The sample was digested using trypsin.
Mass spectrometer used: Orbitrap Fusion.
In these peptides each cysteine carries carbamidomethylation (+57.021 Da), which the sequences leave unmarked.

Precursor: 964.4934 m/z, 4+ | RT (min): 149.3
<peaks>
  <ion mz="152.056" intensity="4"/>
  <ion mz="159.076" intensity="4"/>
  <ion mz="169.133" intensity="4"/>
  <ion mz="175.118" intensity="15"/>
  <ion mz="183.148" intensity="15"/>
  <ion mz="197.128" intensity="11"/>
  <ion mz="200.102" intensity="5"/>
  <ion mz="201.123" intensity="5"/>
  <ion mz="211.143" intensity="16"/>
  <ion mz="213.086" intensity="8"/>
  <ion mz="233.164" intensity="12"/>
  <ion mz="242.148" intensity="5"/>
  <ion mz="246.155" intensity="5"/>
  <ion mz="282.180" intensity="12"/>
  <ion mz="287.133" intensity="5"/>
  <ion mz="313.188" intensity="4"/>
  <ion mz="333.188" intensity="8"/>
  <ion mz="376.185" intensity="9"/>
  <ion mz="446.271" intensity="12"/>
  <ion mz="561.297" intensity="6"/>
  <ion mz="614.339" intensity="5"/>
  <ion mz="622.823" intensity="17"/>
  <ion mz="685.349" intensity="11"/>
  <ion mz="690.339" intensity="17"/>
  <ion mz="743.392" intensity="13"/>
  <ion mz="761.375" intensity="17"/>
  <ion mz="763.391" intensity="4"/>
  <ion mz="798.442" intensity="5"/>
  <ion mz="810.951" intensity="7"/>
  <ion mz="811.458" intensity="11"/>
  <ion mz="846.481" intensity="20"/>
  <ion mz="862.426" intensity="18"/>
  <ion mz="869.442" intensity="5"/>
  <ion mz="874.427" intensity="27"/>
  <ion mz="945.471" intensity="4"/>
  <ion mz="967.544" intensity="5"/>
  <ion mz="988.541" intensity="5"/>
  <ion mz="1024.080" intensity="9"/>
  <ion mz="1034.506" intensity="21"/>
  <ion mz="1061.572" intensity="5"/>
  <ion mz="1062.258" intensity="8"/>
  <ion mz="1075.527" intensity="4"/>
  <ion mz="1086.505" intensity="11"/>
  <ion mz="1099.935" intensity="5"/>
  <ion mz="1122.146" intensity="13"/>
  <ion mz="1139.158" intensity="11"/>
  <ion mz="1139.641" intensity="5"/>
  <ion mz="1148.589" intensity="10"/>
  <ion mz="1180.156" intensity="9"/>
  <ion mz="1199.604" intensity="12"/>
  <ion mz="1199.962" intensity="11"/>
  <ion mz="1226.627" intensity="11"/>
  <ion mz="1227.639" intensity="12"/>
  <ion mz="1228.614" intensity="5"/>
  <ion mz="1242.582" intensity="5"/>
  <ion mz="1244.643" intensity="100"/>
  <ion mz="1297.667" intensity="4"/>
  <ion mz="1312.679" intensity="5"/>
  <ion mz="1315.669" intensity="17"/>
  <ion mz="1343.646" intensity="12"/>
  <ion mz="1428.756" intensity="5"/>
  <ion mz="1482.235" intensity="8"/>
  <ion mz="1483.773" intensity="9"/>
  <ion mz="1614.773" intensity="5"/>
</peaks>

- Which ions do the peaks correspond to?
  y1 at 175.118, y2 at 246.155, y3 at 333.188, y4 at 446.271, y5 at 561.297, y6 at 690.339, y7 at 761.375, y8 at 862.426, y10 at 1034.506, y12 at 1244.643, y12^2+ at 622.823, y13 at 1315.669, y14 at 1428.756, b6 at 614.339, b7 at 743.392, b8 at 874.427, b10 at 1086.505, b11 at 1199.604, b13 at 1343.646, b16 at 1614.773, y9-H2O at 945.471, y12-H2O at 1226.627, y13-H2O at 1297.667, b15-H2O^2+ at 763.391, int SA at 159.076, int PL-CO at 183.148, int AQ at 200.102, int IS at 201.123, int PL at 211.143, int PD at 213.086, int QL at 242.148, int LAP at 282.180, int SAQ at 287.133, int AQL at 313.188, y12-H2O isotope at 1227.639

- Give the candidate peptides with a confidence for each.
  SDIGKIEMPDISGLSAQLGDLSAQLAPLATTAEDLSAR
Reliability: almost certain
Runners-up: none

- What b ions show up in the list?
  b6, b7, b8, b10, b11, b13 and b16.